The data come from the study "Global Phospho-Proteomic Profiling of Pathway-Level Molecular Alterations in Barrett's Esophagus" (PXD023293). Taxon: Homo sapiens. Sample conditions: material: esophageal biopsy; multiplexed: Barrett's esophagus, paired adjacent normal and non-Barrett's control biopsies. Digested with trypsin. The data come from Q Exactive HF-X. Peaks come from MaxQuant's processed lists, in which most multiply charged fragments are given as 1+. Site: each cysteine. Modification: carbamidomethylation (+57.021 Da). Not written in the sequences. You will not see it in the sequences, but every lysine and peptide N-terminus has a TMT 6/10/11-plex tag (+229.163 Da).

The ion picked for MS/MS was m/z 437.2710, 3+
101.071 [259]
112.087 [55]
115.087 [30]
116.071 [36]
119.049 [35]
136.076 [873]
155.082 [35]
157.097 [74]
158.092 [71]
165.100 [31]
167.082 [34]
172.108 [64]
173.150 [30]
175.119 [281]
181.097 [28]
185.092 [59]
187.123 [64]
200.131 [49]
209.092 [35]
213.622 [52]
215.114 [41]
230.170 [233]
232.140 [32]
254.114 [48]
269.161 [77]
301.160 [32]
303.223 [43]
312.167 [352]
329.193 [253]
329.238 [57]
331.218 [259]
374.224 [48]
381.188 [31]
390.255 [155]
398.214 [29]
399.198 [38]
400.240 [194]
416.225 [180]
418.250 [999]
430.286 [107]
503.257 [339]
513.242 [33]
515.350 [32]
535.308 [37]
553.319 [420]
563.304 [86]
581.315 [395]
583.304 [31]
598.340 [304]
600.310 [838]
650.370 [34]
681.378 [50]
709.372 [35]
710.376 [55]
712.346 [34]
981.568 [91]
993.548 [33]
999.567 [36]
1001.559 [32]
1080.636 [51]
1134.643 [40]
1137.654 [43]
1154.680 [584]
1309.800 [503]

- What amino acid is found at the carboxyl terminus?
  R = arginine.

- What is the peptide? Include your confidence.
  VTYGQKR [0.90]

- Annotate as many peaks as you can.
  136.076 imm Y, 1309.800 prec, 175.119 y1, 101.071 imm Q, 230.170 cleaved tag, 430.286 b2, 981.568 y6, 158.092 y1-NH3, 329.238 b1, 112.087 imm R-NH3, 650.370 b4, 515.350 y2-NH3